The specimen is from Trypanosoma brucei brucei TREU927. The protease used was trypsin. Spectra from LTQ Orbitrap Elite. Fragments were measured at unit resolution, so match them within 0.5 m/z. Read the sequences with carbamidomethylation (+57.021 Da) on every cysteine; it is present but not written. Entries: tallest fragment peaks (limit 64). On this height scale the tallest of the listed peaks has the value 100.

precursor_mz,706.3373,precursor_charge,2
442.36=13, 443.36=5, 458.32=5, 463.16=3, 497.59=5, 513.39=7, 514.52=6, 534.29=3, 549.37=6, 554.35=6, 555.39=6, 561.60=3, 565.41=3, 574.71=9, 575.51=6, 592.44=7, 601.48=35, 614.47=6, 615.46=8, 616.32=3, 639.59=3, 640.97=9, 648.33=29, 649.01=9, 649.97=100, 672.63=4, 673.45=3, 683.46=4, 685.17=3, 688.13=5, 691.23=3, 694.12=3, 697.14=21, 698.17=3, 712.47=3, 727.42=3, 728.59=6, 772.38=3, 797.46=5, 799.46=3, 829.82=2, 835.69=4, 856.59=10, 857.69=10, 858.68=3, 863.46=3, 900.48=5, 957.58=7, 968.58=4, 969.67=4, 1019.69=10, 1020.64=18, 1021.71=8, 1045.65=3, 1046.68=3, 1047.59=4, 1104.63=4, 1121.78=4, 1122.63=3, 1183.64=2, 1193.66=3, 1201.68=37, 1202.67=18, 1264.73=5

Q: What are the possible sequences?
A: LPPFGTSYGMGER
Confidence in the match: 99%

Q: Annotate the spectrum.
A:
mz,ion
549.37,y5
601.48,y11(2+)
640.97,y12-H2O(2+)
649.97,y12(2+)
712.47,y6
799.46,y7
863.46,b8
900.48,y8
957.58,y9
1104.63,y10
1183.64,y11-H2O
1201.68,y11
1202.67,y11 M+1

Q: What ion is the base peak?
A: The ion observed at m/z 649.97 is y12(2+). It represents the last 12 residues (PPFGTSYGMGER), charge 2+.